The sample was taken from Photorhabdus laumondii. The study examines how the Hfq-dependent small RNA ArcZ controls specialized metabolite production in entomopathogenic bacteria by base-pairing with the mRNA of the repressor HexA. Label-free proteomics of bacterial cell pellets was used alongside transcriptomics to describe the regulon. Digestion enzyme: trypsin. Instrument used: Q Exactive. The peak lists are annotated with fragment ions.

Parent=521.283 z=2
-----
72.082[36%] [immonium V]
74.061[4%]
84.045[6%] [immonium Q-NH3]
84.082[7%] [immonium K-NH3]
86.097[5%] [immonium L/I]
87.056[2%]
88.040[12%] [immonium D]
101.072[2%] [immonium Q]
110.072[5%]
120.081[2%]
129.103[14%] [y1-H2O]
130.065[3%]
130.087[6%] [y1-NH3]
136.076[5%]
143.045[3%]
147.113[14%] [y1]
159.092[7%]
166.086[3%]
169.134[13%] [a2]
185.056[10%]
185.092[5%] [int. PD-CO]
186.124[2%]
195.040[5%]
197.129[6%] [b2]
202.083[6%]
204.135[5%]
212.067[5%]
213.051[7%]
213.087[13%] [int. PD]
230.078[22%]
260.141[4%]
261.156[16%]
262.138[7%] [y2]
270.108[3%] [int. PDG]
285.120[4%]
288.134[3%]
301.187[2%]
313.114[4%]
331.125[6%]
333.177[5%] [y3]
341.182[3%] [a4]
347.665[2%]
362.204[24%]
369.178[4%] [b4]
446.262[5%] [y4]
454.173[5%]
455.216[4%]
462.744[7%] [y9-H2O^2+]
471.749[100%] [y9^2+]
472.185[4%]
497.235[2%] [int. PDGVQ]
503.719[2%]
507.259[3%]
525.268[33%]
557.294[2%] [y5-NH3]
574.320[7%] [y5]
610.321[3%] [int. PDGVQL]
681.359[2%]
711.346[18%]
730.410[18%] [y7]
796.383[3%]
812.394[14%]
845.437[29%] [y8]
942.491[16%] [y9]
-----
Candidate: VPDGVQLADK
P(correct): 0.99
PTMs: none
Molecular formula: C45H76N12O16
Monoisotopic mass: 1040.5502 Da
Explained intensity: 58%
Cleavages seen: 9 of 9
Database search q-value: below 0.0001
Observed mass: 1040.551 Da
Another precursor seems to contribute: DNTWYTGGK [z=2] - y2 204.135, b2 230.078, y3 261.156, b3 331.125, y4 362.204, y5 525.268, y6 711.346, y7 812.394